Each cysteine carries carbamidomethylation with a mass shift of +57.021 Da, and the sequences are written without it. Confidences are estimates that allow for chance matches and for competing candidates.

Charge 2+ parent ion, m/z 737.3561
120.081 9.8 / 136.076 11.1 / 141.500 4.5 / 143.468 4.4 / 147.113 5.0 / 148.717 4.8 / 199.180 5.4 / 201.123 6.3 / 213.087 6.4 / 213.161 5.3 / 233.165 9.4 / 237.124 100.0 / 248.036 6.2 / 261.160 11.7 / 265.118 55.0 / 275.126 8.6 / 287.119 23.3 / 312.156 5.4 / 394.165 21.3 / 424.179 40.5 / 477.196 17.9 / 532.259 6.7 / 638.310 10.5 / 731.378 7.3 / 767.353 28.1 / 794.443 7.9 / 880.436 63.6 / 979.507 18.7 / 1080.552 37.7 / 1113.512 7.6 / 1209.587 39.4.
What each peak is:
287.12 → y(2) +HM
424.18 → y(3) +H
638.31 → y(5) +TI
767.35 → y(6) +E
880.44 → y(7) +L
979.51 → y(8) +V
1080.55 → y(9) +T
1209.59 → y(10) +E
265.12 → b(2) +TY
394.17 → b(3) +E
477.20 → b(4)-H2O
237.12 → a(2)
201.12 → int TV
213.16 → int VL
275.13 → int HH
136.08 → imm(Y)
Matches:
1. TYETVLETIHHM - firm
Modified residues: none
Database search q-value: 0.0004
Termini: one end was not made by the enzyme

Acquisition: The study covers Spodoptera frugiperda and Trichoplusia ni. Sample details: strain: High Five; material: cells; extract: tryptic peptides, high pH reversed-phase prefractionated; method: MaxQuant Andromeda peak list, HCD FTMS. Proteolytic enzyme: trypsin. Processing: isotope clusters collapsed and converted to charge 1; other peaks left as measured.